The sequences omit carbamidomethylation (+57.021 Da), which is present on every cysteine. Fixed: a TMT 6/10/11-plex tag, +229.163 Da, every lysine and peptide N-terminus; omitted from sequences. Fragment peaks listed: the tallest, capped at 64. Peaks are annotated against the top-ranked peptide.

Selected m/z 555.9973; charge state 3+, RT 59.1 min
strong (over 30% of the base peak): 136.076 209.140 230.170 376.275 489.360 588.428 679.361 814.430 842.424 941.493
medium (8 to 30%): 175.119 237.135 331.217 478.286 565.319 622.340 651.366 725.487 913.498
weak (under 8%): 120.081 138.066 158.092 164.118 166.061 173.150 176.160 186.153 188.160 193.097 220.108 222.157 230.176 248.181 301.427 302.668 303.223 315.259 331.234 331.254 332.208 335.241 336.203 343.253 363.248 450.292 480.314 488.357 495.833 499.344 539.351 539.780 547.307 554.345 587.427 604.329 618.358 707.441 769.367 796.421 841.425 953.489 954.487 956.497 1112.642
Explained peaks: {"376.275": "y1", "489.360": "y2", "588.428": "y3", "725.487": "y4", "363.248": "y4^2", "331.217": "b1", "478.286": "b2", "565.319": "b3", "622.340": "b4", "679.361": "b5", "842.424": "b6", "941.493": "b7", "539.780": "b8^2", "547.307": "b3-H2O", "604.329": "b4-H2O", "303.223": "a1", "450.292": "a2", "651.366": "a5", "814.430": "a6", "913.498": "a7", "209.140": "int VH-CO", "237.135": "int VH", "336.203": "int VHV", "120.081": "immonium F", "136.076": "immonium Y", "230.170": "whole tag"}
Leading candidate: TFSGGYVHVLK, 0.99
Mods: only the fixed ones
Monoisotopic mass: 1664.9656 Da
Mass error: +2.7 ppm
Intensity explained: 85%
Bond coverage: 10 of 10
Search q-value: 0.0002
Protein match: Spermatogenesis-associated protein 2-like protein (Spata2l, Q8BNN1)
Position in protein: 102-112
Organism: Mus musculus
Order taken from the database: none

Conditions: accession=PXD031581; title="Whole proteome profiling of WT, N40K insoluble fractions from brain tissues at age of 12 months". This one is from Mus musculus. Sample conditions: run type: fraction series; material: hippocampus; time: 12 months of age; extract: RIPA-insoluble fraction (8 M urea, 2% SDS); tmt mix: wild type and N40K transgenic; fraction: 28. Digestion was done with trypsin. Precursors were fragmented using HCD; instrument: Q Exactive HF.